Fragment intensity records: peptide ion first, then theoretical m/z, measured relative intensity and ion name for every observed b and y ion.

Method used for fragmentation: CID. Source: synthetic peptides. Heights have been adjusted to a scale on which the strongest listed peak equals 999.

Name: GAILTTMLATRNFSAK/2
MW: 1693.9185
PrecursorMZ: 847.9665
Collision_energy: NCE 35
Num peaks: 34
305.182 120 y3
355.234 80 b4
452.250 80 y4
456.282 160 b5
557.329 120 b6
565.324 40 b11++
566.293 200 y5
620.329 200 y11++
622.345 40 b12++
670.853 360 y12++
688.370 200 b7
695.879 240 b13++
722.394 400 y6
727.395 440 y13++
739.395 120 b14++
774.914 200 b15++
783.937 519 y14++
801.454 120 b8
819.456 999 y15++
823.442 599 y7
872.491 80 b9
894.479 839 y8
973.539 120 b10
1007.563 799 y9
1129.640 440 b11
1138.604 679 y10
1239.651 639 y11
1243.683 240 b12
1340.699 480 y12
1390.751 440 b13
1453.783 80 y13
1477.783 320 b14
1548.820 599 b15
1566.867 160 y14

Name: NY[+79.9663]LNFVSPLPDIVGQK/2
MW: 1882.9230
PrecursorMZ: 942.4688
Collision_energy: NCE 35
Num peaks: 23
332.193 40 y3
358.080 50 b2
431.261 20 y4
471.164 50 b3
544.345 30 y5
585.207 60 b4
732.275 120 b5
756.425 220 y7
831.344 330 b6
869.509 20 y8
885.447 10 y15++
918.376 100 b7
966.562 370 y9
1053.594 999 y10
1128.513 100 b9
1152.662 190 y11
1299.731 100 y12
1340.592 20 b11
1413.774 90 y13
1453.676 30 b12
1526.858 40 y14
1552.745 60 b13
1737.825 20 b15

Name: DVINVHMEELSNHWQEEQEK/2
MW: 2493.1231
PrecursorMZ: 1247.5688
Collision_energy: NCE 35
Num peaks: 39
404.214 50 y3
442.230 80 b4
533.257 110 y4
541.298 150 b5
662.299 190 y5
678.357 310 b6
790.358 210 y6
809.397 340 b7
843.374 20 y13++
852.894 20 b14++
908.894 50 y14++
916.923 80 b15++
938.440 390 b8
976.437 579 y7
977.423 729 y15++
981.444 90 b16++
1026.958 210 y16++
1045.965 130 b17++
1067.483 659 b9
1083.979 519 y17++
1109.995 460 b18++
1113.496 579 y8
1140.521 300 y18++
1174.516 999 b19++
1180.567 659 b10
1190.055 899 y19++
1227.539 300 y9
1267.599 140 b11
1314.571 809 y10
1381.642 260 b12
1427.655 569 y11
1518.701 490 b13
1556.698 460 y12
1685.740 579 y13
1704.780 390 b14
1816.781 739 y14
1832.839 310 b15
1953.840 649 y15
1961.881 320 b16